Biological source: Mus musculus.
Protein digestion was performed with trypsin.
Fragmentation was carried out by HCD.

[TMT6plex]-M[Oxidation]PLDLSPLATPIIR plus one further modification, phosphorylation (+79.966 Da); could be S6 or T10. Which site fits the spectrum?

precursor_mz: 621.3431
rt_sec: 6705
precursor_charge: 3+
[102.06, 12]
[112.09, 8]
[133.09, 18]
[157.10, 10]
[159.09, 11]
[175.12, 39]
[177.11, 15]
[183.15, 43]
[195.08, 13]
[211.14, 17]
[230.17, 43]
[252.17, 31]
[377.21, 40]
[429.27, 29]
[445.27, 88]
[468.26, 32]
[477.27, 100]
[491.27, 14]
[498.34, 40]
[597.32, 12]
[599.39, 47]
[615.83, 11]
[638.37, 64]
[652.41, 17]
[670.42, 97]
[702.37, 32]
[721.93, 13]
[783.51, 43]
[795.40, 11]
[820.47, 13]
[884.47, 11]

S6 bears the modification, and the peptide is [TMT6plex]-M[Oxidation]PLDLS[Phospho]PLATPIIR. y5 at 599.39, y6 at 670.42 and y7 at 783.51 can be explained by S6 but not by T10.

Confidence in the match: confident
Peak assignments: y1 175.12, y4 498.34, y5 599.39, y6 670.42, y7 783.51, b1 377.21, b4 702.37, y6-H2O 652.41, b4-CH4SO 638.37, b6-H3PO4 884.47, Imm-R-NH3 112.09, whole tag 230.17